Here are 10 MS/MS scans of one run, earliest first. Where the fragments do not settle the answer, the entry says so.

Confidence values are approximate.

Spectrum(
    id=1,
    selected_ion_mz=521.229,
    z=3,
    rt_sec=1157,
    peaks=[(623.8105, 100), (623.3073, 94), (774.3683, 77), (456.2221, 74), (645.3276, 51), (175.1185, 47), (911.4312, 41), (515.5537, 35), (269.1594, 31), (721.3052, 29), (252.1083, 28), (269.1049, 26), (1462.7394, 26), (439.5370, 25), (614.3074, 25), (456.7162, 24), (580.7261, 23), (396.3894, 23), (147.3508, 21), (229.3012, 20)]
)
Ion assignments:
175.1185: y1
645.3276: y5
774.3683: y6
911.4312: y7
456.2221: y7 2+
439.5370: y10 3+
580.7261: b9 2+
515.5537: parent-NH3 3+
252.1083: int. NH
269.1049: int. HM
Candidate: MNHMHHEDQQVR, 90%
Modifications: none; Source protein: V-type proton ATPase subunit H (ATP6V1H, Q9UI12); Termini: one end was not made by the enzyme; Residues whose order the peaks leave open: M1-N2, H3-H5, D8-Q9, Q10-V11

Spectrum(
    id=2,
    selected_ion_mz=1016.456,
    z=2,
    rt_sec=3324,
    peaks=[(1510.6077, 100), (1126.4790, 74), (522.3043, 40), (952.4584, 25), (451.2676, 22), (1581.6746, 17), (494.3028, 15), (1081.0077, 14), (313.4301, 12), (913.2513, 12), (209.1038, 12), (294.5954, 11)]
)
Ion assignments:
1126.4790: y10
1510.6077: y14
1581.6746: y15
451.2676: b4
522.3043: b5
209.1038: int. HA
Candidate: SILHAPGDDPMGYESSAER, 60%

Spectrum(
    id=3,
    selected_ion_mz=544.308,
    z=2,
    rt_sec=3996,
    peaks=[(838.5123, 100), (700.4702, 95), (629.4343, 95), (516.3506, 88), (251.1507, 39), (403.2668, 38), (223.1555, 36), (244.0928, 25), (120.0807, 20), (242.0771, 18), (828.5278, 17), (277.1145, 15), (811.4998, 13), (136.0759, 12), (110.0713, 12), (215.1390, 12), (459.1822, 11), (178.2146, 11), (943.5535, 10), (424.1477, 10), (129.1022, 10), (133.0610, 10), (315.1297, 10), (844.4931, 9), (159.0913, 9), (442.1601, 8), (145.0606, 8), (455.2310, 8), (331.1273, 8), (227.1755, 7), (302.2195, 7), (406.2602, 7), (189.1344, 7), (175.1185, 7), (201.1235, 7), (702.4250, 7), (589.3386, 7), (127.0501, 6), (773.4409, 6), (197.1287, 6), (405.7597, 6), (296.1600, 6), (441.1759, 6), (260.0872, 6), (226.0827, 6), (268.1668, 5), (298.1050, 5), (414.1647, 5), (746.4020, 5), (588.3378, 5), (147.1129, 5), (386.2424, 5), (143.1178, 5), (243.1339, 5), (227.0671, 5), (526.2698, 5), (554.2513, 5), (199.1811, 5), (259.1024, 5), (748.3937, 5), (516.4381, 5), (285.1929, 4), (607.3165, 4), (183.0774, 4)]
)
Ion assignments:
189.1344: y1
302.2195: y2
403.2668: y3
516.3506: y4
629.4343: y5
700.4702: y6
828.5278: y7
943.5535: y8
145.0606: b2
260.0872: b3
459.1822: b5
285.1929: y2-NH3
386.2424: y3-NH3
811.4998: y7-NH3
405.7597: y7-H2O 2+
127.0501: b2-H2O
242.0771: b3-H2O
441.1759: b5-H2O
442.1601: b5-NH3
554.2513: b6-H2O
197.1287: int. IT-H2O
199.1811: int. II-CO
215.1390: int. IT
227.1755: int. II
244.0928: int. DQ
315.1297: int. DQA
331.1273: int. SDQ
Candidate: GSDQAIITLR(me), 90%
Modifications: methylation on R10; Source protein: Basigin (BSG, P35613); Residues whose order the peaks leave open: G1-S2

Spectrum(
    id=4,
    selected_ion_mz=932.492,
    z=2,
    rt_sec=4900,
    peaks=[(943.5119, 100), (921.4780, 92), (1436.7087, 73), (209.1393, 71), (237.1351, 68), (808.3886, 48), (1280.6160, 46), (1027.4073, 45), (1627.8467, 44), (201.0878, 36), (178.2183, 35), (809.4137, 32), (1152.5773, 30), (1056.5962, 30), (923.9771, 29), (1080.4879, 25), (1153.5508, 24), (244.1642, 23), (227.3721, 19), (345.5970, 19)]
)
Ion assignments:
943.5119: y8
1056.5962: y9
1627.8467: y16
237.1351: b2
808.3886: b9
921.4780: b10
209.1393: a2
923.9771: parent-NH3 2+
Candidate: HVEGGSAGLIPSQLLEEK, 60%

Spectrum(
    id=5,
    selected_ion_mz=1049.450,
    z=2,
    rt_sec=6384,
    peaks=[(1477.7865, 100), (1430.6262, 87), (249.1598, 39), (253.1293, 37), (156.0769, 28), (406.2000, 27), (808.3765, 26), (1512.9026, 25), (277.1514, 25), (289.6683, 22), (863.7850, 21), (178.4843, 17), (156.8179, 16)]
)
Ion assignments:
156.0769: y1
253.1293: y2
277.1514: b2
406.2000: b3
249.1598: a2
Candidate: YIEYMC(cam)DMVAEEPITPH, 85%
Modifications: carbamidomethylation on C6; Source protein: Cyclin-G-associated kinase (GAK, O14976); Termini: one end was not made by the enzyme; Residues whose order the peaks leave open: Y1-I2, Y4-T15

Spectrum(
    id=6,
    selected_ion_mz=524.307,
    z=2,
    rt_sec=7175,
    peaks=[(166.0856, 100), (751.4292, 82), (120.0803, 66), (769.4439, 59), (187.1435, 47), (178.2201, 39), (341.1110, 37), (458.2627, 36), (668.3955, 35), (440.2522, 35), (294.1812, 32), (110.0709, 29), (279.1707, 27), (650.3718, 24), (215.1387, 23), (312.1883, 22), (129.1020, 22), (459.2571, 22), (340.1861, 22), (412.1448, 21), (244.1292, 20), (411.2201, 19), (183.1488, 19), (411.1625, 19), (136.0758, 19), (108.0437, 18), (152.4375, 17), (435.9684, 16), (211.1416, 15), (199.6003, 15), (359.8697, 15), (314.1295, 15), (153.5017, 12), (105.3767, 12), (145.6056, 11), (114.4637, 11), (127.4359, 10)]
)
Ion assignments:
166.0856: y1
279.1707: y2
244.1292: b2
458.2627: b4
668.3955: b6
769.4439: b7
340.1861: b3-NH3
440.2522: b4-H2O
751.4292: b7-H2O
187.1435: int. LT-CO
215.1387: int. LT
120.0803: imm. F
Candidate: DKLTPITIF, 99%
Modifications: none; Source protein: Integrin alpha-V (ITGAV, P06756); Termini: one end was not made by the enzyme; Residues whose order the peaks leave open: D1-K2, L3-T4, P5-I6

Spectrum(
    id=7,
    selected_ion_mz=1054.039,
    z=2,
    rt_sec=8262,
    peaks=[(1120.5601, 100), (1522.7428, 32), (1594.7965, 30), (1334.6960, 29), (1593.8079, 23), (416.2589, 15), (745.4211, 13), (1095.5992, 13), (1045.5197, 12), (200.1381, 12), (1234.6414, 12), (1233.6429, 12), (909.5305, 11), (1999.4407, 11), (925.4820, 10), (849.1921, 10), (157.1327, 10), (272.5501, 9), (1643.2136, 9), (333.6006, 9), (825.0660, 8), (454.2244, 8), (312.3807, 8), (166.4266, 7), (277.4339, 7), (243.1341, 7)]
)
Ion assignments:
416.2589: y3
745.4211: y6
1120.5601: y9
1233.6429: y10
1334.6960: y11
1522.7428: y13
1593.8079: y14
157.1327: a2
1045.5197: parent-NH3 2+
243.1341: int. EI
1234.6414: y10 isotope
Candidate: ALSEIAGMTLPYDTLDQVR(me), 35%

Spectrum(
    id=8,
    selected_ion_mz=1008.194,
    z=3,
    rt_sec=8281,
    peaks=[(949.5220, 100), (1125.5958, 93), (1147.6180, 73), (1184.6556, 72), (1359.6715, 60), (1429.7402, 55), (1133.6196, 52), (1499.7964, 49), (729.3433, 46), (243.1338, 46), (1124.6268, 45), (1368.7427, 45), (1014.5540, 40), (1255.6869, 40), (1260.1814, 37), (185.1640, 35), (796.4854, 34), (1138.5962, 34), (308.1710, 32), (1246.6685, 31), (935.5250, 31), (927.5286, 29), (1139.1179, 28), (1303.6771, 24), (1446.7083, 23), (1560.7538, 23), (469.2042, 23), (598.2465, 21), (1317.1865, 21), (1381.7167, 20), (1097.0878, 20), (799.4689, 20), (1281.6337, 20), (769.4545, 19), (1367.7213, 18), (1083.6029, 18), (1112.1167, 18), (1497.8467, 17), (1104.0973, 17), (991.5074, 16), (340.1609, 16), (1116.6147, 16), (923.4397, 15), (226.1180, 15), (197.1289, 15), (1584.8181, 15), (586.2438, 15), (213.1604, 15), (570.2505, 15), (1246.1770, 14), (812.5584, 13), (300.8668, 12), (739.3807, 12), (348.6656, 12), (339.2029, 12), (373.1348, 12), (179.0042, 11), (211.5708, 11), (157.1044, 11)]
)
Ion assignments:
729.3433: y6
1281.6337: y11
213.1604: b2
799.4689: b7
1124.6268: b10
1499.7964: b13
949.5220: b16 2+
1097.0878: b19 2+
1147.6180: b20 2+
1260.1814: b22 2+
1317.1865: b23 2+
1381.7167: b24 2+
243.1338: y2-H2O
1138.5962: b20-H2O 2+
1139.1179: b20-NH3 2+
185.1640: a2
340.1609: int. PQN
373.1348: int. NEE
469.2042: int. PQNE
598.2465: int. PQNEE
Candidate: VLTLSERPLDFLDLERPPTTPQNEEI, 90%
Modifications: none; Source protein: Mitochondrial fission factor (MFF, Q9GZY8); Termini: one end was not made by the enzyme; Residues whose order the peaks leave open: V1-L2, T3-R7, P8-D10, F11-D13, L14-E15, P17-T19, P21-Q22, E25-I26

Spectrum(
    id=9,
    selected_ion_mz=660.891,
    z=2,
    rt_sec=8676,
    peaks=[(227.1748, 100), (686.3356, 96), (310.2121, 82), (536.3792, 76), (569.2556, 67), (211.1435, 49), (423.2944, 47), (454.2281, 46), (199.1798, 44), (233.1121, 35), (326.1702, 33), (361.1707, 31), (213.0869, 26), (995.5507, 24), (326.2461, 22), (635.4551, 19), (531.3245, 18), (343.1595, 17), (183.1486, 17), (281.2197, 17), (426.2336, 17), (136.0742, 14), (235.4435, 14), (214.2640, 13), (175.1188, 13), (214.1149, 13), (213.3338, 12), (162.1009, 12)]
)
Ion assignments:
233.1121: y2
361.1707: y3
686.3356: y6
995.5507: y9
227.1748: b2
326.2461: b3
423.2944: b4
536.3792: b5
635.4551: b6
343.1595: y3-H2O
199.1798: a2
183.1486: int. PL-CO
211.1435: int. PL
213.0869: int. PD
310.2121: int. LVP
326.1702: int. PDL
454.2281: int. PDLQ
569.2556: int. PDLQD
Candidate: LLVPLVPDLQDV, 99%
Modifications: none; Source protein: Extended synaptotagmin-1 (ESYT1, Q9BSJ8); Termini: one end was not made by the enzyme; Residues whose order the peaks leave open: P7-L9, D11-V12

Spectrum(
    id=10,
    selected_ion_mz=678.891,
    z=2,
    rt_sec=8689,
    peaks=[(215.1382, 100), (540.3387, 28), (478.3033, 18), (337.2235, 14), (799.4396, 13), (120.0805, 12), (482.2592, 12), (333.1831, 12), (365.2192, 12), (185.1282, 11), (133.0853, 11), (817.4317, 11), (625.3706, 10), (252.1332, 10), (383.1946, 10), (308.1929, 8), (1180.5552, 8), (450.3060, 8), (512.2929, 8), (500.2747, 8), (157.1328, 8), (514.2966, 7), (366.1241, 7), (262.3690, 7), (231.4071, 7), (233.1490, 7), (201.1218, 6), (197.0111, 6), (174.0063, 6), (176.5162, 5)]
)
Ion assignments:
233.1490: y2
540.3387: y5
185.1282: b2
500.2747: b5
215.1382: y2-H2O
383.1946: b4-H2O
482.2592: b5-H2O
799.4396: b8-H2O
157.1328: a2
201.1218: int. TV
252.1332: int. GPP
365.2192: int. GPPL
120.0805: imm. F
Candidate: ALDTVLFGPPLLT, 90%
Modifications: none; Source protein: Stromal interaction molecule 1 (STIM1, Q13586); Termini: one end was not made by the enzyme; Residues whose order the peaks leave open: A1-L2, D3-V5, L6-G8, P9-L11, L12-T13

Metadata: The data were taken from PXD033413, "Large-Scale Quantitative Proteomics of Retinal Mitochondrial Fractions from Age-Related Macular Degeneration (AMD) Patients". Sample from Homo sapiens. The sample: material: retinal pigment epithelium, organelle-enriched fraction; clinical group: early AMD (Minnesota Grading System stage 2). Digest: trypsin. Acquisition instrument: Orbitrap Fusion Lumos.